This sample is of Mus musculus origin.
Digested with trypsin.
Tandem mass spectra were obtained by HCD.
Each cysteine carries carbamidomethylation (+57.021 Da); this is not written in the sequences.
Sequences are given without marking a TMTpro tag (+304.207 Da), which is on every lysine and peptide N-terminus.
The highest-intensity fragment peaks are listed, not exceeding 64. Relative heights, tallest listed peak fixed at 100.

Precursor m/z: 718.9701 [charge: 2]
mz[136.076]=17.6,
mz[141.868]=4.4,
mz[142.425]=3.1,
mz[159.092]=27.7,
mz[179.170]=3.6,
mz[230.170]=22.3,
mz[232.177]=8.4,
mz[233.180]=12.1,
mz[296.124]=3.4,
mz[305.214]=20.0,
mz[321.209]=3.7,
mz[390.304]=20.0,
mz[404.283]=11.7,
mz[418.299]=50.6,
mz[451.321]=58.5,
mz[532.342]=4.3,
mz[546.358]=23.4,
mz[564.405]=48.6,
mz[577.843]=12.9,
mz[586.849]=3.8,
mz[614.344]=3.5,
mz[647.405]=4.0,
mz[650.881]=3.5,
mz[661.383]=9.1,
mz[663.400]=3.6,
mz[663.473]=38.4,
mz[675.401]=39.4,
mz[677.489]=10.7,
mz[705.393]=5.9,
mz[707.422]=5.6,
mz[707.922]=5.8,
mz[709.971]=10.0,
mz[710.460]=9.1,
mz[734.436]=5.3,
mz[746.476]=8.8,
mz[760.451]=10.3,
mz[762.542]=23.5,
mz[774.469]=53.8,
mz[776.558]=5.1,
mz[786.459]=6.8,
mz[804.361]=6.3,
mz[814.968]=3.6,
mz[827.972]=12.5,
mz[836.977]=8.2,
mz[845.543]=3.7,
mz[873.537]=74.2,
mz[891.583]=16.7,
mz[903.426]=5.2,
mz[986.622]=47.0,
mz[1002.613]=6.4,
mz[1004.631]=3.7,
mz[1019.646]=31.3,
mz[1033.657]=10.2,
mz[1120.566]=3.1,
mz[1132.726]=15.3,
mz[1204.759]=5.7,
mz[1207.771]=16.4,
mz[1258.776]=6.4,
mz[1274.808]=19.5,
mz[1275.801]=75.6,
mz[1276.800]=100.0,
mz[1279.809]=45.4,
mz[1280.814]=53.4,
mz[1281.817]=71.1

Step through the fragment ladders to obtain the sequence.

The neutral mass is 1435.926 Da for the 2+ precursor at m/z 718.9701.

y series, reading in from the C-terminus, initial value water plus a proton (19.018):
y1 451.321: +432.303 = K(+304.21)
y2 564.405: +113.084 = L/I
y3 663.473: +99.068 = V
y4 762.542: +99.069 = V
y5 891.583: +129.041 = E
y6 1019.646: +128.063 = Q
The whole peptide (MH+) lies 417.29 above the last y ion, matching L/I with the terminal +304.21

From the N-terminus, the b series, with one proton (1.007) as its origin:
b1 418.299: +417.292 = L/I with the terminal +304.21
b2 546.358: +128.059 = Q
b3 675.401: +129.043 = E
b4 774.469: +99.068 = V
b5 873.537: +99.068 = V
b6 986.622: +113.085 = L/I
How far from the last b ion to MH+ minus water? 432.30 = K(+304.21)

We match the spectrum to LQEVVLK, calculated mass 1435.926 Da. The masses do not tell L from I, so that choice is not read from the ladders.

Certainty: 0.99
What each peak is: 873.537: b5+; 451.321: y1+; 774.469: b4+; 418.299: b1+; 564.405: y2+; 986.622: b6+; 675.401: b3+; 663.473: y3+; 1019.646: y6+; 762.542: y4+; 546.358: b2+; 390.304: a1+; 305.214: intact tag; 891.583: y5+; 709.971: prec-H2O++; 710.460: prec-NH3++; 746.476: a4+; 1002.613: y6-NH3+; 647.405: a3+; 845.543: a5+